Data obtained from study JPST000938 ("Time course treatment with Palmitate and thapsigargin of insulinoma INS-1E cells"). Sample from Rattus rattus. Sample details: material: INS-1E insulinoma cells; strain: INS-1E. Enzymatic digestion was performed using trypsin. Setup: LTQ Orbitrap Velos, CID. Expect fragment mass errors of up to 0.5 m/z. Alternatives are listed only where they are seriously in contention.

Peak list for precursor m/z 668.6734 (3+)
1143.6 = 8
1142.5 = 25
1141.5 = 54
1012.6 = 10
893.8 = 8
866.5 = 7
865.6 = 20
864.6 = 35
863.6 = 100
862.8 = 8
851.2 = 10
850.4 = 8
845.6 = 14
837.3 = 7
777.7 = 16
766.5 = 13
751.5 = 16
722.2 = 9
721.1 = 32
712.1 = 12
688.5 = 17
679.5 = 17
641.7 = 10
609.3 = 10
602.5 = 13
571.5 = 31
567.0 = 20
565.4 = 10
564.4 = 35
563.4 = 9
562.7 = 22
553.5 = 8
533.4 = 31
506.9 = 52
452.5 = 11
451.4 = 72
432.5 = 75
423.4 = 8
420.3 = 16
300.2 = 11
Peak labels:
| m/z | ion |
|---|---|
| 420.3 | b1 |
| 423.4 | y5-H2O(2+) |
| 432.5 | y5(2+) |
| 451.4 | y1 |
| 452.5 | y1+i |
| 506.9 | b5(2+) |
| 533.4 | b2 |
| 564.4 | y2 |
| 565.4 | y2+i |
| 571.5 | b6(2+) |
| 679.5 | y3 |
| 712.1 | b9-H2O(2+) |
| 721.1 | b9(2+) |
| 751.5 | b3 |
| 766.5 | y4 |
| 777.7 | b10(2+) |
| 863.6 | y5 |
| 864.6 | y5+i |
| 1012.6 | b5 |
| 1141.5 | b6 |
| 1142.5 | b6+i |
ID: [+304.2054]-DIW[+31.9898]NM[+15.9949]EPSDLK[+304.2054] (90%)
PTMs: an iTRAQ 8-plex tag on the N-terminus, dioxidation on W3, oxidation on M5 and an iTRAQ 8-plex tag on K11
Formula: C73[13C]14H138N20[15N]2O29S
Theoretical neutral mass: 2003.0131 Da
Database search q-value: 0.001
Precursor neutral mass: 2002.998 Da